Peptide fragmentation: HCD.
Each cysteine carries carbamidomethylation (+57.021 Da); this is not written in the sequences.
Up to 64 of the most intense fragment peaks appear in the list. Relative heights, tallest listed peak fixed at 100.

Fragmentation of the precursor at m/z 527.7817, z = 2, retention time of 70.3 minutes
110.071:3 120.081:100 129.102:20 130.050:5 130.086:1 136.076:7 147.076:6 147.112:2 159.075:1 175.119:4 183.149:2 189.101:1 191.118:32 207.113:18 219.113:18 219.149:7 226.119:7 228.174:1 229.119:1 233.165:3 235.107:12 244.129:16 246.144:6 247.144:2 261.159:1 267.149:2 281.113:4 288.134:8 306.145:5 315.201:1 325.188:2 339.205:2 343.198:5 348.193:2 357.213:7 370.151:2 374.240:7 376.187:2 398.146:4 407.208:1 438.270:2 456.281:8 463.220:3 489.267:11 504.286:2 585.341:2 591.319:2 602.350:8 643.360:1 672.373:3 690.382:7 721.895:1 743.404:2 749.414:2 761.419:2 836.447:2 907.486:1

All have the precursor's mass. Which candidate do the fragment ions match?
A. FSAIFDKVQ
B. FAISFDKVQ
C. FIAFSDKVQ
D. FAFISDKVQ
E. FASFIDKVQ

The peptide is FASFIDKVQ (E). Matched b and y ions stand at 8 for A, 7 for B, 6 for C, 7 for D and 10 for E.

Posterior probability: 99%
What each peak is: 147.08 -> y1 | 246.14 -> y2 | 374.24 -> y3 | 489.27 -> y4 | 602.35 -> y5 | 749.41 -> y6 | 836.45 -> y7 | 907.49 -> y8 | 219.11 -> b2 | 306.15 -> b3 | 130.05 -> y1-NH3 | 229.12 -> y2-NH3 | 357.21 -> y3-NH3 | 288.13 -> b3-H2O | 191.12 -> a2 | 159.08 -> int(AS) | 207.11 -> int(SF-CO) | 233.17 -> int(FI-CO) | 235.11 -> int(SF) | 244.13 -> int(DK) | 261.16 -> int(FI) | 343.20 -> int(DKV) | 348.19 -> int(SFI) | 376.19 -> int(FID) | 456.28 -> int(IDKV) | 463.22 -> int(SFID) | 120.08 -> immonium F